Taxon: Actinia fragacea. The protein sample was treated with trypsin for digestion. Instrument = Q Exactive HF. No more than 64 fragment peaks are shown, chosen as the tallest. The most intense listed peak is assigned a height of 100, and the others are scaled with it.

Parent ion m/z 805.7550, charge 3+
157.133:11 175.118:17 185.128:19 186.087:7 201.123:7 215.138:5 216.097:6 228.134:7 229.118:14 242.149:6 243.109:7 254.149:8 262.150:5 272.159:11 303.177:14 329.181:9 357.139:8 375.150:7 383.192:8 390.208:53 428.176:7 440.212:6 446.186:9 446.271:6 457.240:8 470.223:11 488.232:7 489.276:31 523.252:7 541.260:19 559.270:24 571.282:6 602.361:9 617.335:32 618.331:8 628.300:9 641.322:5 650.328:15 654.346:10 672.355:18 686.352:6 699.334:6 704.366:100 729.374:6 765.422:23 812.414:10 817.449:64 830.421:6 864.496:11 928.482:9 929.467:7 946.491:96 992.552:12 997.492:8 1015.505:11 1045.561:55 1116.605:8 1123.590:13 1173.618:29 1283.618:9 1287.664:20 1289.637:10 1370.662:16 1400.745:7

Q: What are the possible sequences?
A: IASESALGTGQLNGAVELSQVSQR
Confidence: confident, 99%
Next best: n/a

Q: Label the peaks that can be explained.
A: [(704.366, "y6"), (946.491, "y8"), (817.449, "y7"), (1045.561, "y9"), (390.208, "y3"), (617.335, "y5"), (489.276, "y4"), (1173.618, "y11"), (559.270, "b6"), (1287.664, "y12"), (541.260, "b6-H2O"), (185.128, "b2"), (672.355, "b7"), (175.118, "y1"), (303.177, "y2"), (229.118, "internal-VE"), (1015.505, "b11"), (157.133, "a2"), (272.159, "b3"), (470.223, "b5-H2O"), (654.346, "b7-H2O"), (812.414, "b9-H2O"), (928.482, "y8-H2O"), (329.181, "internal-LSQ"), (383.192, "b4-H2O"), (254.149, "b3-H2O"), (1116.605, "y10"), (997.492, "b11-H2O"), (929.467, "y8-NH3"), (186.087, "internal-GQ"), (243.109, "internal-NGA"), (228.134, "internal-LN"), (375.150, "internal-ASES"), (488.232, "b5"), (201.123, "internal-LS"), (1400.745, "y13"), (686.352, "y6-H2O"), (216.097, "internal-SQ"), (830.421, "b9"), (729.374, "b8"), (242.149, "internal-QL")]